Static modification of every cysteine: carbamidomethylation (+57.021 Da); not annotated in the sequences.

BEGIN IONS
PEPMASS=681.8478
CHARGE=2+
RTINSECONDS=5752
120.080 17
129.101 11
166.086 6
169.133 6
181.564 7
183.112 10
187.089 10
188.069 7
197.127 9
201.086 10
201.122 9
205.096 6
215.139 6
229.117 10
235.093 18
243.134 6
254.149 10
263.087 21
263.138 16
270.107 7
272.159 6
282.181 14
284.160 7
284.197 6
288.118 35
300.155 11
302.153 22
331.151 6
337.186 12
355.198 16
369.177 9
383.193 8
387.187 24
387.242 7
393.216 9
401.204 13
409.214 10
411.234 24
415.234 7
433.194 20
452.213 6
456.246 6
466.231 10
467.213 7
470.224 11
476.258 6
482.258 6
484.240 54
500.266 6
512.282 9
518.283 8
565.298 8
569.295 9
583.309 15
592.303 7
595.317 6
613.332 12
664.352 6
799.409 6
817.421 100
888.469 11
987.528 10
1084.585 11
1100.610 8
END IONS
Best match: MMIGLPGAGKTTW
Confidence in the match: 99%
Mods: none; Calculated monoisotopic mass: 1361.6836 Da; Precursor error: -1.8 ppm; Matched intensity: 34%; Bond coverage: 6 of 12; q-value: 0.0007; Measured neutral mass: 1361.681 Da; Peptide ends: one end was not made by the enzyme; Order not shown by the fragments: P6-A8, G9-T12
Ion assignments: y1 (205.096); a2 (235.093); b2 (263.087); int IGL (284.197); int MIG (302.153); y8++ (409.214); int PGAGK (411.234); int MIGL (415.234); b4 (433.194); int PGAGKT (512.282); y5 (592.303); y8-H2O (799.409); y8 (817.421); y10 (987.528); y11 (1100.610)

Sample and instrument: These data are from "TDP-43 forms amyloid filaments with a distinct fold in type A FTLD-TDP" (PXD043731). In terms of species, the sample is from Homo sapiens. The digesting enzyme was chymotrypsin. The measurements used Orbitrap Eclipse as the mass spectrometer and HCD for fragmentation.